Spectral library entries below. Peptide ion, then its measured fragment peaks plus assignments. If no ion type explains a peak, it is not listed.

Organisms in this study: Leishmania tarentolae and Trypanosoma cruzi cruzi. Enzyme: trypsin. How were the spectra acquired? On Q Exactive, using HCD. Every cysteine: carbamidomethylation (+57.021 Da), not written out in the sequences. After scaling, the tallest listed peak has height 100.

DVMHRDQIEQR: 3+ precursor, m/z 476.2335
1. x=101.071 y=1 Imm-Q
2. x=104.053 y=16 Imm-M
3. x=110.072 y=11 Imm-H
4. x=112.087 y=2 Imm-R-17
5. x=158.093 y=1 y1-17
6. x=175.119 y=10 y1
7. x=187.108 y=100 a2
8. x=215.103 y=19 b2
9. x=241.112 y=1 internal MH-28
10. x=269.105 y=3 internal MH
11. x=286.151 y=2 y2-17
12. x=294.168 y=1 internal HR
13. x=303.177 y=20 y2
14. x=361.188 y=6 y8^3
15. x=404.868 y=8 y9^3
16. x=409.195 y=2 internal HRD
17. x=414.209 y=1 y3-18
18. x=425.208 y=1 internal MHR
19. x=432.220 y=8 y3
20. x=437.891 y=2 y10^3
21. x=441.697 y=3 b7^2
22. x=472.749 y=9 y7^2
23. x=532.768 y=4 y8-17^2
24. x=540.235 y=5 internal MHRD
25. x=541.280 y=34 y8^2
26. x=545.305 y=5 y4
27. x=597.793 y=1 y9-18^2
28. x=598.287 y=4 y9-17^2
29. x=606.799 y=54 y9^2
30. x=656.336 y=4 y10^2
31. x=673.363 y=5 y5
32. x=788.391 y=4 y6
33. x=927.463 y=1 y7-17
Estimated confidence: confident

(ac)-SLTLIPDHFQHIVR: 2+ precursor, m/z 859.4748
1. x=175.120 y=16 y1
2. x=215.139 y=10 a2
3. x=225.124 y=8 b2-18
4. x=243.134 y=9 b2
5. x=326.171 y=56 b3-18
6. x=344.181 y=36 b3
7. x=439.255 y=63 b4-18
8. x=457.265 y=17 b4
9. x=799.456 y=7 y6
10. x=936.520 y=13 y7
11. x=1051.526 y=11 y8
12. x=1148.596 y=100 y9
13. x=1261.689 y=17 y10
Estimated confidence: confident